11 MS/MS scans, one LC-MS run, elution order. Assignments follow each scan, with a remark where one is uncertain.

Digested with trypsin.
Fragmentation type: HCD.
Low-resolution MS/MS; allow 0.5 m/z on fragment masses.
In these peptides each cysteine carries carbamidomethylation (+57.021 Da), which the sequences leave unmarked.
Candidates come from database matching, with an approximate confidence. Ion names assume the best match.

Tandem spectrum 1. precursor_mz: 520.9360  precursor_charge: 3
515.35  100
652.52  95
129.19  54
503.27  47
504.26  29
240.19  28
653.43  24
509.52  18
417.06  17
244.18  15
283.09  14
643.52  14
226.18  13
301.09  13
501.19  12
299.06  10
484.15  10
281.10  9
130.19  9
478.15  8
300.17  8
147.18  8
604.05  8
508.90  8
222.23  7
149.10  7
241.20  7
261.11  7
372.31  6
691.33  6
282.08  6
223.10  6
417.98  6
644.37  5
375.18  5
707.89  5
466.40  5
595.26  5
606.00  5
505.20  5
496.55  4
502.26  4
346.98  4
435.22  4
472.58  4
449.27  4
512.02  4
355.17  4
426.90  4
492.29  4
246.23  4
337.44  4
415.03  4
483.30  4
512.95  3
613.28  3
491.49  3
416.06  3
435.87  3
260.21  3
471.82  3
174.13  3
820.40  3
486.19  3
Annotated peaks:
147.18	y1
244.18	y2
372.31	y3
501.19	y4
691.33	y5
820.40	y6
604.05	y9++
652.52	y10++
478.15	y11+++
355.17	b3
129.19	y1-H2O
226.18	y2-H2O
643.52	y10-H2O++
240.19	b2-H2O
515.35	parent-H2O+++
502.26	y4 M+1
Proposed peptide: EKPKEEEW[Trp->Kynurenin]EKPK, 0.90
Chemical formula: C69H109N17O24; Calculated mass: 1559.7831 Da; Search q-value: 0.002; Neutral mass: 1559.786 Da

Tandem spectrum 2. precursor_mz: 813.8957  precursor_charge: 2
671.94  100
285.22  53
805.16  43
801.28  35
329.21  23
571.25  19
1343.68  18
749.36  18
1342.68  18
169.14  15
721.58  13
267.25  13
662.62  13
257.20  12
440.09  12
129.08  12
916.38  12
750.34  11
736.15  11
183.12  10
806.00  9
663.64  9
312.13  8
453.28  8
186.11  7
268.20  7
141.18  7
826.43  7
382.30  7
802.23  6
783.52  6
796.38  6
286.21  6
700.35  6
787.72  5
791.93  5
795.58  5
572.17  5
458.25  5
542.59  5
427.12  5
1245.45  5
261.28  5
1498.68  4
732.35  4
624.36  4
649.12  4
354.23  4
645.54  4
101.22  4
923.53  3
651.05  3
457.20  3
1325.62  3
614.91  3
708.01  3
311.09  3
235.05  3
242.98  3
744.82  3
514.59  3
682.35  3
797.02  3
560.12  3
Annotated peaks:
329.21	y3
457.20	y4
571.25	y6
700.35	y7
801.28	y8
916.38	y9
1245.45	y13
1342.68	y14
671.94	y14++
721.58	y15++
1498.68	y16
186.11	b2
285.22	b3
382.30	b4
453.28	b5
624.36	b7
826.43	b9
311.09	y3-H2O
312.13	y3-NH3
682.35	y7-H2O
1325.62	y14-NH3
169.14	b2-NH3
267.25	b3-H2O
101.22	a1
257.20	a3
354.23	a4
805.16	parent-H2O++
572.17	y6 M+1
802.23	y8 M+1
1343.68	y14 M+1
Proposed peptide: KGVPAGNSDTEGGQPGR, 0.99
Chemical formula: C65H107N23O26; Calculated mass: 1625.7758 Da; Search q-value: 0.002; Neutral mass: 1625.777 Da; Peptide ends: one end was not made by the enzyme

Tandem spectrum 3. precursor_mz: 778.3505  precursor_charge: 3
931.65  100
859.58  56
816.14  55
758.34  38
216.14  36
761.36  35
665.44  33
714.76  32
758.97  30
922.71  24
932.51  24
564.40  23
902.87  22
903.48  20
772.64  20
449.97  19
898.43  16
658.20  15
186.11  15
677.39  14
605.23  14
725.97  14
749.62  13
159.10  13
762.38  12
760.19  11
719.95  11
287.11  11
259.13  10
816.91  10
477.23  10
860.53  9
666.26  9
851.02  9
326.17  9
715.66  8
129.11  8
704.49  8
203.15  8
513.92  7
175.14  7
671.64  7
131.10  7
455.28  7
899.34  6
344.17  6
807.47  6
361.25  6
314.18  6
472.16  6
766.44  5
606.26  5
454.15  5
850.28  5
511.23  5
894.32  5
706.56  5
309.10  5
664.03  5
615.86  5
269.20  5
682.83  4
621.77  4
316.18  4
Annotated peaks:
175.14	y1
477.23	y5
605.23	y6
704.49	y7
761.36	y8
898.43	y9
449.97	y9++
513.92	y11++
564.40	y12++
621.77	y13++
665.44	y14++
714.76	y15++
758.34	y16++
816.14	y17++
859.58	y18++
902.87	y19++
931.65	y20++
725.97	y24+++
159.10	b2
216.14	b3
287.11	b4
344.17	b5
472.16	b6
682.83	b16++
269.20	b4-H2O
326.17	b5-H2O
454.15	b6-H2O
511.23	b7-H2O
131.10	a2
259.13	a4
749.62	y25+++ or y16-H2O++
772.64	parent-H2O+++
606.26	y6 M+1
762.38	y8 M+1
899.34	y9 M+1
Proposed peptide: SAGAGQGSSN[Deamidated]SVSDTGAHGVQGSSAR, 0.95
Chemical formula: C89H145N33O41; Calculated mass: 2332.0276 Da; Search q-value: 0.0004; Neutral mass: 2332.030 Da

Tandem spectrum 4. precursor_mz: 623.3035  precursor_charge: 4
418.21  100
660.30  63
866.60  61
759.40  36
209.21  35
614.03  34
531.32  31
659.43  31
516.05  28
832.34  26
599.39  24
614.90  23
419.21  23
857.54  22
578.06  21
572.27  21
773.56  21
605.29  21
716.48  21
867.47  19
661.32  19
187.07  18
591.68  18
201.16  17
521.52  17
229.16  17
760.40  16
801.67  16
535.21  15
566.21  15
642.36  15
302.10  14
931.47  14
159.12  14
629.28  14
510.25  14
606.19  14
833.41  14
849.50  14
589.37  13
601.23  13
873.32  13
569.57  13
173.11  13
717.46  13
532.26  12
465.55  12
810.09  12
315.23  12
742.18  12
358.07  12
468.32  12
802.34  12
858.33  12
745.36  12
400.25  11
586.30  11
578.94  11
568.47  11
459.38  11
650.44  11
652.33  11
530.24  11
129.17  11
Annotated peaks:
418.21	y4
531.32	y5
660.30	y6
759.40	y7
209.21	b2
510.25	b5
832.34	b8
659.43	b12++
773.56	b14++
802.34	b15++
866.60	b16++
642.36	y6-H2O
650.44	b12-H2O++
419.21	y4 M+1
532.26	y5 M+1
661.32	y6 M+1
760.40	y7 M+1
833.41	b8 M+1
Proposed peptide: AHSVN[Deamidated]NHAKPMEIDGEVEIPSSK, 0.65; AHSVNN[Deamidated]HAKPMEIDGEVEIPSSK, 0.20; something else, 0.15
The site of the modification is ambiguous.
Neutral mass: 2489.185 Da

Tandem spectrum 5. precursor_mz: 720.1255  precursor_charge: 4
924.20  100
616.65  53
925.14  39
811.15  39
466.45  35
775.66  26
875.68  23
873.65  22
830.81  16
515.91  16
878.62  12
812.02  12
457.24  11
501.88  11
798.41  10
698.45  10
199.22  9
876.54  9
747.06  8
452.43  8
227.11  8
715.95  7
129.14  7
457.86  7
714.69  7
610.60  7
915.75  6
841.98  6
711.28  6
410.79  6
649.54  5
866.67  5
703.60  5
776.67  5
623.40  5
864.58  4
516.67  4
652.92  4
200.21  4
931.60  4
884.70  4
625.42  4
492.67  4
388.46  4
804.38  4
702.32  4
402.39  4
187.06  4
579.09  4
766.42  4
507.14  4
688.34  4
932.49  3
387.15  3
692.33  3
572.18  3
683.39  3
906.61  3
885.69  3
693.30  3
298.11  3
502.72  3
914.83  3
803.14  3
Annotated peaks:
515.91	y4
747.06	y13++
775.66	y14++
875.68	y16++
924.20	y17++
616.65	y17+++
227.11	b2
579.09	b5
715.95	b6
803.14	b7
466.45	b8++
811.15	y15++ or b23+++
Proposed peptide: LLQHSHSQVPEAGSTTFQGIIEANRR via the M+1 peak, 0.99
Chemical formula: C123H198N40O40; Calculated mass: 2875.4689 Da; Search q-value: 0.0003; Neutral mass: 2876.473 Da (M+1 peak)

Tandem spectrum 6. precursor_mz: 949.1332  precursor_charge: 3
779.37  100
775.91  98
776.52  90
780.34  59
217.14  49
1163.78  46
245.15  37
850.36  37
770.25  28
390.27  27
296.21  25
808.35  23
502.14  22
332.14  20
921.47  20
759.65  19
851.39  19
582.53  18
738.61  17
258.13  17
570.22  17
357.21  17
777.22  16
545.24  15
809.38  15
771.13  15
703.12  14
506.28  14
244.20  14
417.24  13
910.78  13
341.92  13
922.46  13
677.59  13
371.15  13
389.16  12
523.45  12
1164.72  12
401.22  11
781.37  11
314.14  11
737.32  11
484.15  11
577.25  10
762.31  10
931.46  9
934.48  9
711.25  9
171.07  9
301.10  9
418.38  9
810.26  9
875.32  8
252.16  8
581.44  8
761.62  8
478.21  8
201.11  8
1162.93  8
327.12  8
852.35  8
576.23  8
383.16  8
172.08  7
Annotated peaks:
417.24	y3
545.24	y4
779.37	y6
390.27	y6++
850.36	y7
921.47	y8
759.65	y14++
677.59	y19+++
1162.93	y22++
775.91	y22+++
245.15	b2
332.14	b3
762.31	y6-NH3
314.14	b3-H2O
401.22	b4-H2O
217.14	a2
711.25	y20+++ or y13++
780.34	y6 M+1
851.39	y7 M+1
922.46	y8 M+1
Proposed peptide: MLSSTPPTPIACAPSAVNQAAPHQQNR via the M+1 peak, 0.50; MLSSTPPTPIACAPSAVN[Deamidated]QAAPHQQNR, 0.20; MLSSTPPTPIACAPSAVNQ[Deamidated]AAPHQQNR, 0.10; something else, 0.20
Neutral mass: 2844.378 Da (M+1 peak)

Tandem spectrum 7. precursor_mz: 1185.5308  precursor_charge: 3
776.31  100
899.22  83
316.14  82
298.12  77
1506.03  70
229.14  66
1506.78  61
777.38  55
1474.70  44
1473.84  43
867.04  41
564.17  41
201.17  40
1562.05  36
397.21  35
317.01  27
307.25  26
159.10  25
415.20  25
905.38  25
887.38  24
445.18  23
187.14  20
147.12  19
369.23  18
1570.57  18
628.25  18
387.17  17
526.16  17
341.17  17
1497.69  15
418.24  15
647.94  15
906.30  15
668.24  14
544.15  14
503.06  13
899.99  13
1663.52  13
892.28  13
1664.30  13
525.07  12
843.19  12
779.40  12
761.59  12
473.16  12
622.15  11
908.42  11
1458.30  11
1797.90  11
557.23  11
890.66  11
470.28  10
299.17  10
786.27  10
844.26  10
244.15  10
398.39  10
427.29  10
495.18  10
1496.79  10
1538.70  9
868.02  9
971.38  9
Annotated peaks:
147.12	y1
307.25	y2
564.17	y4
776.31	y6
905.38	y7
647.94	y10++
1570.57	y12
899.22	y14++
1506.03	y25++
1663.52	y28++
229.14	b2
316.14	b3
415.20	b4
544.15	b5
971.38	b9
418.24	y3-H2O
887.38	y7-H2O
1496.79	y25-H2O++
298.12	b3-H2O
397.21	b4-H2O
526.16	b5-H2O
1497.69	b14-H2O
201.17	a2
387.17	a4
398.39	b4-H2O M+1
777.38	y6 M+1
906.30	y7 M+1
Proposed peptide: VESVEPSENEASKELEPEM[Oxidation]EFEIEPDKECK via the M+1 peak, 0.90
Chemical formula: C149H233N35O61S2; Calculated mass: 3552.5648 Da; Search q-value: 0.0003; Neutral mass: 3553.571 Da (M+1 peak)

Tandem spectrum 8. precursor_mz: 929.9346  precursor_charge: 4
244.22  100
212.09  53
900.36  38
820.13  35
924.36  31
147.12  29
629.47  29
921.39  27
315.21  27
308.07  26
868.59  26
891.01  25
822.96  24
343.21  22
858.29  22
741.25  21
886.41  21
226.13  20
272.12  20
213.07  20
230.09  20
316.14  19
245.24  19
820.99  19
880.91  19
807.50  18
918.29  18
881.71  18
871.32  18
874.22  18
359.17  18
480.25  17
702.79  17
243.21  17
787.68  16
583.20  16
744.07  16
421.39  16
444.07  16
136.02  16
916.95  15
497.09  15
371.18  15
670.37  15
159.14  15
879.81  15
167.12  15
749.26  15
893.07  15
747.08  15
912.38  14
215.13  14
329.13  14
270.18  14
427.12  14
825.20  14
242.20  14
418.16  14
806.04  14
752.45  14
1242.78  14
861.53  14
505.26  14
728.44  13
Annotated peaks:
147.12	y1
244.22	y2
359.17	y3
629.47	y12++
871.32	y23+++
900.36	y24+++
159.14	b2
230.09	b3
343.21	b4
226.13	y2-H2O
212.09	b3-H2O
583.20	b6-H2O
Proposed peptide: ASALEEGSSDASQELEISEHMKEPQLSDSIASDPK via the M+1 peak, 0.90
Chemical formula: C153H247N41O64S; Calculated mass: 3714.7054 Da; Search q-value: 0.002; Neutral mass: 3715.709 Da (M+1 peak)

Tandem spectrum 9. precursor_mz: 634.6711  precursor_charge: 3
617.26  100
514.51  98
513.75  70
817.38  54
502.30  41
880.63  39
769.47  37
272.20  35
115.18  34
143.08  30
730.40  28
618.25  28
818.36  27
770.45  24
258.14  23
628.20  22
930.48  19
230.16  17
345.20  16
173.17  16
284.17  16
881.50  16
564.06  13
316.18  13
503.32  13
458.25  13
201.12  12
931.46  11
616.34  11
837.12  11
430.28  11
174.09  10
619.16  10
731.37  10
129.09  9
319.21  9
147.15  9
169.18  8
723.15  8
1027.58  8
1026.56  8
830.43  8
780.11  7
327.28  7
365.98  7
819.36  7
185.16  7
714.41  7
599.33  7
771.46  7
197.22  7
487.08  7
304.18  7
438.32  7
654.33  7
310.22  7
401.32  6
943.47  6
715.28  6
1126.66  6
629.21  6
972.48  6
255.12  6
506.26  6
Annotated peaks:
272.20	y2
401.32	y3
201.12	y3++
502.30	y4
617.26	y5
730.40	y6
817.38	y7
930.48	y8
1126.66	y10
564.06	y10++
628.20	y11++
723.15	y12++
837.12	y14++
880.63	y15++
143.08	b2
230.16	b3
345.20	b4
173.17	b4++
458.25	b5
972.48	b9
487.08	b9++
255.12	y2-NH3
599.33	y5-H2O
506.26	y9-H2O++
115.18	a2
430.28	a5
503.32	y4 M+1
618.25	y5 M+1
731.37	y6 M+1
818.36	y7 M+1
931.46	y8 M+1
Proposed peptide: AASDIW[Trp->Kynurenin]KPVLSIDTEPR, 0.90
Chemical formula: C84H136N22O28; Calculated mass: 1900.9894 Da; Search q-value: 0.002; Neutral mass: 1900.991 Da

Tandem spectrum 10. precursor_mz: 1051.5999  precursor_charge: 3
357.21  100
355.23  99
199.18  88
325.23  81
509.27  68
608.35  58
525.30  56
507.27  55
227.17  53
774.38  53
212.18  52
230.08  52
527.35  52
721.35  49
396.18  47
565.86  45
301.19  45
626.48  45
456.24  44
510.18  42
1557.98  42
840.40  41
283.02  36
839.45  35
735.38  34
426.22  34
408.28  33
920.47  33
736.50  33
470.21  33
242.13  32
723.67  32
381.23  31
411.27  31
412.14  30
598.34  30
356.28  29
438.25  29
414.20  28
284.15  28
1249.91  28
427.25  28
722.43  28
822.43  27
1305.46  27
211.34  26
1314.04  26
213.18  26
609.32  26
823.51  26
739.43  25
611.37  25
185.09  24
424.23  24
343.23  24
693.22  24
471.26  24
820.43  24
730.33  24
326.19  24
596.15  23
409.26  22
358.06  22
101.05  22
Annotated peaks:
357.21	y3
470.21	y4
598.34	y5
735.38	y6
920.47	y8
565.86	y10++
227.17	b2
355.23	b3
456.24	b4
527.35	b5
242.13	y2-H2O
438.25	b4-H2O
509.27	b5-H2O
739.43	b7-NH3
840.40	b8-NH3
199.18	a2
839.45	b8-H2O or b16-H2O++
356.28	b3 M+1
358.06	y3 M+1
Proposed peptide: IIQTAQTTPVQTVTIVQQAPLGQHQLPIK via the M+1 peak, 0.75; IIQTAQTTPVQTVTIVQ[Deamidated]QAPLGQHQLPIK, 0.05; IIQTAQTTPVQTVTIVQQ[Deamidated]APLGQHQLPIK, 0.05
Neutral mass: 3151.778 Da (M+1 peak)

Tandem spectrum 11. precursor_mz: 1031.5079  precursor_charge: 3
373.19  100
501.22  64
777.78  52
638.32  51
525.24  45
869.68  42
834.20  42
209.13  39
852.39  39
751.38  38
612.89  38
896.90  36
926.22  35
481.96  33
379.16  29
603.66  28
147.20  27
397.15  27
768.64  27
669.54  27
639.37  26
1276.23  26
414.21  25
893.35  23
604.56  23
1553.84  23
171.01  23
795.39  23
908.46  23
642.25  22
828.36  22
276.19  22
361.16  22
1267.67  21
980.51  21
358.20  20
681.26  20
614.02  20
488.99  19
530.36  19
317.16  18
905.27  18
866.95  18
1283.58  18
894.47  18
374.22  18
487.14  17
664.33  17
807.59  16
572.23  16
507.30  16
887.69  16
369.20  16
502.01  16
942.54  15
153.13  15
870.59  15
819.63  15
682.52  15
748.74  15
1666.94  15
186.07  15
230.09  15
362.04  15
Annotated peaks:
276.19	y2
373.19	y3
501.22	y4
638.32	y5
751.38	y6
852.39	y7
980.51	y8
1283.58	y10
642.25	y10++
1553.84	y13
777.78	y13++
1666.94	y14
834.20	y14++
869.68	y15++
926.22	y16++
1276.23	y22++
414.21	b4
905.27	b17++
209.13	b2-NH3
397.15	b4-NH3
525.24	b5-NH3
828.36	b8-NH3
374.22	y3 M+1
639.37	y5 M+1
Proposed peptide: QPSTQSDTYSM[Oxidation]LALGNVW[Trp->Kynurenin]LQTLHQPTR, 0.85; something else, 0.15
Chemical formula: C133H210N38O45S; Calculated mass: 3091.5033 Da; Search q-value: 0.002; Neutral mass: 3091.502 Da